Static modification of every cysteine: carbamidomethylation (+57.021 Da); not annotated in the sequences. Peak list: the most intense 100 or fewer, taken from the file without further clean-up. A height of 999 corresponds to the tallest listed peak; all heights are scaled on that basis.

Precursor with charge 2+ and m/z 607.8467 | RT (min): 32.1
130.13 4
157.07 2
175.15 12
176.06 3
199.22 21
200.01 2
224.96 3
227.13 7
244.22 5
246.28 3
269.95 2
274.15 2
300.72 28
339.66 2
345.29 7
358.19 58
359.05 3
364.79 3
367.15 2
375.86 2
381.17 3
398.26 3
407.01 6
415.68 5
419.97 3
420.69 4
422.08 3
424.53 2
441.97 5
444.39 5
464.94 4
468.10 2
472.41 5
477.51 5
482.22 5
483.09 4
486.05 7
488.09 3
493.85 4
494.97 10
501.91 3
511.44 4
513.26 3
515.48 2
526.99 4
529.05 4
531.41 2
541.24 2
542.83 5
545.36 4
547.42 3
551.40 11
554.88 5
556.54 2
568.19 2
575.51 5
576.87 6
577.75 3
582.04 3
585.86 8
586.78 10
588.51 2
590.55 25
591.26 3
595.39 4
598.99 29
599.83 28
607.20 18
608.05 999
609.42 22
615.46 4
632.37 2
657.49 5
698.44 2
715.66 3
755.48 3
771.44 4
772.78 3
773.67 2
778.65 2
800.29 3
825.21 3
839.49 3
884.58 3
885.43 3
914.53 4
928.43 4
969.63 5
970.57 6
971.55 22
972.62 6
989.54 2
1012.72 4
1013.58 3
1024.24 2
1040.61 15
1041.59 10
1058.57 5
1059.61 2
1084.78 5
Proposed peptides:
  LLGTDDRVVAR	confident, 99%
Calculated monoisotopic mass: 1213.6779 Da
Error: +0.8 ppm
Bond coverage: 9 of 10
Order not fixed by the main ion series: G3-T4
Peak assignments: 358.19 [y6++], 598.99 [prec-H2O++], 300.72 [y5++], 971.55 [y9-NH3+], 199.22 [a2+], 1040.61 [b10+], 175.15 [y1+], 551.40 [y10++], 494.97 [y9++], 1041.59 [b10+ iso1], 227.13 [b2+], 345.29 [y3+], 970.57 [y9-H2O+], 972.62 [y9-NH3+ iso1], 415.68 [y7++], 482.22 [b5-H2O+], 444.39 [y4+], 969.63 [b9+], 914.53 [y8-NH3+], 615.46 [b6+], 771.44 [b7+], 246.28 [y2+], 698.44 [y6-NH3+]

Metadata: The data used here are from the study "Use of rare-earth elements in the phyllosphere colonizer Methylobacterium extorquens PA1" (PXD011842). Origin (species): Methylorubrum extorquens PA1. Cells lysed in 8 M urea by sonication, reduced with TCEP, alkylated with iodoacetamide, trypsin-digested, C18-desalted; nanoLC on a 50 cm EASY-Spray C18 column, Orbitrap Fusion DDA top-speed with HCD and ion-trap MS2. Experimental condition: strain: PA1; material: bacterial cells; setting: in planta (Arabidopsis thaliana phyllosphere). Protein digestion was performed with trypsin. Peptides were fragmented with HCD and the spectra were recorded on Orbitrap Fusion. Fragment tolerance: 0.5 m/z.